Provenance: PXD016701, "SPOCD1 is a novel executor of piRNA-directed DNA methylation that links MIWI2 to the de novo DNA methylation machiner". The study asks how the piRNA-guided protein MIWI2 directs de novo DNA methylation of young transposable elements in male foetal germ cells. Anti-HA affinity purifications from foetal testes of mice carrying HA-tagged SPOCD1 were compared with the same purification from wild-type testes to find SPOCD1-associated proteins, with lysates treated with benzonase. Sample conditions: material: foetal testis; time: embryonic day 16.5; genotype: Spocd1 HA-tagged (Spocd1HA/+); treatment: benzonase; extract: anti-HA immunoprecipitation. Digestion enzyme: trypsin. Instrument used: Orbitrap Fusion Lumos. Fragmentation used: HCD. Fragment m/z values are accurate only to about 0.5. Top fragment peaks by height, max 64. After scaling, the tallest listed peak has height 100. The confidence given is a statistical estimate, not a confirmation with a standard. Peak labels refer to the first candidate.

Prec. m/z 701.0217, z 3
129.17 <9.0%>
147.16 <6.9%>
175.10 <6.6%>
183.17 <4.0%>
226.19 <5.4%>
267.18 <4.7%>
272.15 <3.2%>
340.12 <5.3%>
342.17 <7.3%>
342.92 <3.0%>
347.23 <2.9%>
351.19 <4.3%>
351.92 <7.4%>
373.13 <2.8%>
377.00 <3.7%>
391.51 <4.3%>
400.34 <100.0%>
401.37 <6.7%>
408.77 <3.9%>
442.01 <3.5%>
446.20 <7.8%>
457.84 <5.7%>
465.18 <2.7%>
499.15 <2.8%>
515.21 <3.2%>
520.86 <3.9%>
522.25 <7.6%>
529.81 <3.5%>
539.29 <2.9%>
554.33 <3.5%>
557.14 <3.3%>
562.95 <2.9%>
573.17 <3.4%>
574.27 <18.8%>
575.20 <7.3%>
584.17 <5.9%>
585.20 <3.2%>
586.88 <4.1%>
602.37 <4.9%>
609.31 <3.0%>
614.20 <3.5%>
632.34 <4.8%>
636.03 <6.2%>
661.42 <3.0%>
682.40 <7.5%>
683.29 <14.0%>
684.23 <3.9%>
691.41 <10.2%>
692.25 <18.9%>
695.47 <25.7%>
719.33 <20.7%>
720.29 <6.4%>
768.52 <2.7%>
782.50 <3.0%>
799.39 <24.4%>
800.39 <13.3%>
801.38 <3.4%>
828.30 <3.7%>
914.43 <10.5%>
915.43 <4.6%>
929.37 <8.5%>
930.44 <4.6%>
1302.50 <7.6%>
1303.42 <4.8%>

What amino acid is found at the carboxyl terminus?
R = arginine.

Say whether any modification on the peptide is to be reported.
No, nothing to report.

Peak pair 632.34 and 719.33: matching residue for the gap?
The two peaks differ by 86.99; this matches serine (S), residue mass 87.03.

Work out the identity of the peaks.
a1 = 129.17, y1 = 175.10, y3-NH3 = 342.17, b3 = 373.13, y7^2 = 400.34, b8^2 = 408.77, y4 = 446.20, b9^2 = 465.18, y9^2 = 522.25, b10^2 = 529.81, y5 = 574.27, y5 M+1 = 575.20, y10^2 = 586.88, b6 = 632.34, y12-NH3^2 or y12-H2O^2 = 683.29, b13-H2O^2 = 691.41, y12^2 or b13-NH3^2 = 692.25, b7 = 719.33, b7 M+1 = 720.29, y7 = 799.39, y7 M+1 = 800.39, b15^2 = 828.30, y8 = 914.43, y8 M+1 = 915.43, b9 or y17^2 = 929.37, b12 = 1302.50, b12 M+1 = 1303.42

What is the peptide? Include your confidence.
RSEATSSPLEEDPKQSLAR
Chance of being right: 0.99

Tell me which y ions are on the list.
y1, y4, y5, y7, y8, y9 and y10.

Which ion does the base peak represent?
Ion: y7^2. m/z: 400.34. Corresponds to the last 7 residues (PKQSLAR), charge 2+.